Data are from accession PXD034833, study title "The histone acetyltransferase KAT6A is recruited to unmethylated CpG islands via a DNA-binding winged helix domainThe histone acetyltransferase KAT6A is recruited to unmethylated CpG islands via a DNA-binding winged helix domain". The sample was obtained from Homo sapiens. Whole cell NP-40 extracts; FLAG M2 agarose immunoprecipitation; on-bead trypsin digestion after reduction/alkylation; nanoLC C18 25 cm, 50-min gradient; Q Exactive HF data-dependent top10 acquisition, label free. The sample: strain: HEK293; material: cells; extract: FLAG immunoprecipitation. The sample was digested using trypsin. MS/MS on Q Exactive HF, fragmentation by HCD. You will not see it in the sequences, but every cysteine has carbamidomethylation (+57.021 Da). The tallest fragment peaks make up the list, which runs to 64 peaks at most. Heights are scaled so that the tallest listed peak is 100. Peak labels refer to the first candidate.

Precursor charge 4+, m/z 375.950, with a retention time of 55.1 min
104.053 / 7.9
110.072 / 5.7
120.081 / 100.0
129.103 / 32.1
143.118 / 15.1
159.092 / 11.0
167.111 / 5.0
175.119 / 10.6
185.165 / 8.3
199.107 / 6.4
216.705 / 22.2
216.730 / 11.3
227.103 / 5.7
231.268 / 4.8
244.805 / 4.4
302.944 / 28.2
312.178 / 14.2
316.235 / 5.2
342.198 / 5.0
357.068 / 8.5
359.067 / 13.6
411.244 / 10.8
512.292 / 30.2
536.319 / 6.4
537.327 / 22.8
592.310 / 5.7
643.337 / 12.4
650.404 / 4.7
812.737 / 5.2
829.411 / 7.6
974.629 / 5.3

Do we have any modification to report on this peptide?
Nope.

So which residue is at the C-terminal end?
Arginine, written R.

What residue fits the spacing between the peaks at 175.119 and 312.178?
It works out to 137.059, which fits histidine (H) (residue mass 137.059).

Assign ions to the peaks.
175.119 y1 | 312.178 y2 | 411.244 y3 | 512.292 y4 | 643.337 y5 | 829.411 y6 | 592.310 y9++ | 199.107 int(PE-CO) | 227.103 int(PE) | 104.053 M immonium | 110.072 H immonium | 120.081 F immonium | 159.092 W immonium

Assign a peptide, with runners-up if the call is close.
FGIKPEWMTVHR [0.99]

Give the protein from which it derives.
Chromodomain-helicase-DNA-binding protein 3 (CHD3, Q12873), residues 624 to 635.

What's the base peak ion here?
For m/z 120.081, the assignment is F immonium: the immonium ion of phenylalanine.

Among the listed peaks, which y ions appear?
y1, y2, y3, y4, y5, y6 and y9.

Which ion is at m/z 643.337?
It is y5 at m/z 643.337: the last 5 residues (MTVHR), charge 1+.